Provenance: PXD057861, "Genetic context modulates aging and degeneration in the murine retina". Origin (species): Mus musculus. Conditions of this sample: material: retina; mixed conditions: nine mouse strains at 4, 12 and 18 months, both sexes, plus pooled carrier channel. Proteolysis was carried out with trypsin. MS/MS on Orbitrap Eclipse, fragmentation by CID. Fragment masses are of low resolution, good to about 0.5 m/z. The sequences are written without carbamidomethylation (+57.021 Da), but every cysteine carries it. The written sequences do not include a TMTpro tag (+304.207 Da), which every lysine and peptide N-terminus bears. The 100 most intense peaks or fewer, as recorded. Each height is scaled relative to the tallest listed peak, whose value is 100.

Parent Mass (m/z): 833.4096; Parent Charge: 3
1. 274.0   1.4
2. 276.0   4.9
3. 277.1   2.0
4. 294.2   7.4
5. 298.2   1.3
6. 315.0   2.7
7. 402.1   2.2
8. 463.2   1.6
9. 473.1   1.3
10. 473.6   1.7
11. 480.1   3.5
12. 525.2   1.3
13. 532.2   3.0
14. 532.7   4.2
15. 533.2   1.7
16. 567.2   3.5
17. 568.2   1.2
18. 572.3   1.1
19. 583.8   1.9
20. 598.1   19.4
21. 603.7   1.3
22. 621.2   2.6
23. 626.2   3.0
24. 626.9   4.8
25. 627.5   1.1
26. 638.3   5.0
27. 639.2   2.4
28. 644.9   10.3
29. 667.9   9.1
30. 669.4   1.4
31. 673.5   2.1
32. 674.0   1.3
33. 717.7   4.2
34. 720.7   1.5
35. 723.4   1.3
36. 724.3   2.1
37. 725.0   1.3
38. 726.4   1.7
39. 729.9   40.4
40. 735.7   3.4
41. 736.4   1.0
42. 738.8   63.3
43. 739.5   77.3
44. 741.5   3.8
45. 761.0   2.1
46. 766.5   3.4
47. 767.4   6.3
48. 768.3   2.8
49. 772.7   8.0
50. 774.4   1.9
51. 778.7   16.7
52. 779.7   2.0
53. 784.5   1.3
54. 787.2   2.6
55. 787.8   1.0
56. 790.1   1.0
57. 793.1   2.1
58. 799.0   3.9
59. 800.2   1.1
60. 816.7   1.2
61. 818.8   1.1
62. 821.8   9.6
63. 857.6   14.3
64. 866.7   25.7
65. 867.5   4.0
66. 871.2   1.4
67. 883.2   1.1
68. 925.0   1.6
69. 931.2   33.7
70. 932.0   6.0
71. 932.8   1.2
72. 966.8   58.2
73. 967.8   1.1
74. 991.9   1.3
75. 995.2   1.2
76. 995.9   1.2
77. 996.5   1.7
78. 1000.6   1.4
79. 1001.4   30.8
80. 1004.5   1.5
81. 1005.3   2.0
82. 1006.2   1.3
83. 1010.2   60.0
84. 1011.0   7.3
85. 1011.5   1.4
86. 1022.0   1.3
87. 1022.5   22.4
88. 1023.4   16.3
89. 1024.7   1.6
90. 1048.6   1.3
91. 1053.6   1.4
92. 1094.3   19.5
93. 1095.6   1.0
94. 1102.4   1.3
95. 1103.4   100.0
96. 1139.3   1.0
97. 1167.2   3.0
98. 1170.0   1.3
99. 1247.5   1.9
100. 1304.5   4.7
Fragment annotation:
y2 +QF	294.2
y3 +W	480.1
y4 +S	567.2
y5 +A	638.3
y6 +E	767.4
y9 +PSA	1022.5
y12 +GPQ	1304.5
b8++	598.1
b11++ +GPQ	738.8
b14++ +PSA	866.7
b15++ +E	931.2
b16++ +A	966.8
b17++ +S	1010.2
b18++ +W	1103.4
b19++ +Q	1167.2
y5-NH3	621.2
b11-H2O++	729.9
b12-H2O++	778.7
b13-H2O++	821.8
b14-H2O++	857.6
b18-H2O++	1094.3
y4 13C	568.2
y5 13C	639.2
y6 13C	768.3
y9 13C	1023.4
Shortlist: {"VQHAPPEMGPQPSAEASWQF": 0.99}
PTMs: only the fixed ones | Chemical formula: C106[13C]7H165N27[15N]2O33S | Precursor mass error: +2.0 ppm | Share of listed intensity explained: 66% | From protein: S-arrestin (Sag, P20443) | Location: 178-197 | Neutral mass: 2497.207 Da | Specificity: one end was not made by the enzyme | Order taken from the database: V1-M8, G9-Q11, P12-A14